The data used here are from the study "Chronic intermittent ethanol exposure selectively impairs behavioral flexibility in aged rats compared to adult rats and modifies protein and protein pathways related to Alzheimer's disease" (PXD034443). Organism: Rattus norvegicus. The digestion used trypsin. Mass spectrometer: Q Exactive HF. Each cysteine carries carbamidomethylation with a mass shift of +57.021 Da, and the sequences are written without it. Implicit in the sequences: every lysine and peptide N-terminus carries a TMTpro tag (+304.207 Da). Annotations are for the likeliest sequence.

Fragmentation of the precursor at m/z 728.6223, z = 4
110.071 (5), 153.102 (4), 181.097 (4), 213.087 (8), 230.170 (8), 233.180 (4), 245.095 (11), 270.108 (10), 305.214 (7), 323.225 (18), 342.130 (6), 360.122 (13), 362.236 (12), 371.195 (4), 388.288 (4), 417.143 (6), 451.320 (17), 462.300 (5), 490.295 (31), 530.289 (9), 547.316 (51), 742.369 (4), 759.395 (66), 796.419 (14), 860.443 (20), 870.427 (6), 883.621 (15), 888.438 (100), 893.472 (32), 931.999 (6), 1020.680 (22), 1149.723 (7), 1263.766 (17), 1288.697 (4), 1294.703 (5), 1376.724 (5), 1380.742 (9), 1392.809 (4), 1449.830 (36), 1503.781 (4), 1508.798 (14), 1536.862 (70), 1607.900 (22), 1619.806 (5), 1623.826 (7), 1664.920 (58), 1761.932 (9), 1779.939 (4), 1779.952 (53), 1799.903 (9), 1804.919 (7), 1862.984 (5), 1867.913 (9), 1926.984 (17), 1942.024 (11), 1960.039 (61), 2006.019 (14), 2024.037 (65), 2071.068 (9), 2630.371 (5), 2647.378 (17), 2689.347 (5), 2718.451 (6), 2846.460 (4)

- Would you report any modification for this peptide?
  Reportable modification: yes; oxidation on M8.

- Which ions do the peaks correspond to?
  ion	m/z
y1	451.320
y2	883.621
y3	1020.680
y4	1149.723
y5	1263.766
y6	1392.809
y7	1449.830
y8	1536.862
y9	1607.900
y10	1664.920
y11	1779.952
y12	1926.984
y13	2024.037
b1	362.236
b2	490.295
b3	547.316
b5	759.395
b6	888.438
y11-H2O	1761.932
y12-CH4SO	1862.984
y13-CH4SO	1960.039
y13-H2O	2006.019
b3-NH3	530.289
b5-NH3	742.369
b6-H2O	870.427
a2	462.300
a6	860.443
internal PD	213.087
internal PM(+15.99)	245.095
internal GPD	270.108
internal PDE	342.130
internal PM(+15.99)D	360.122
internal PM(+15.99)DG	417.143
Imm-H	110.071
whole tag	305.214

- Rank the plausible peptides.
  GQGPDEPM(+15.99)DGASGENEHKK
Probability: 0.99

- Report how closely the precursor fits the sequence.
  The error is +0.1 ppm relative to the theoretical m/z of 728.6223.

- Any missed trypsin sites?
  1, namely after K18.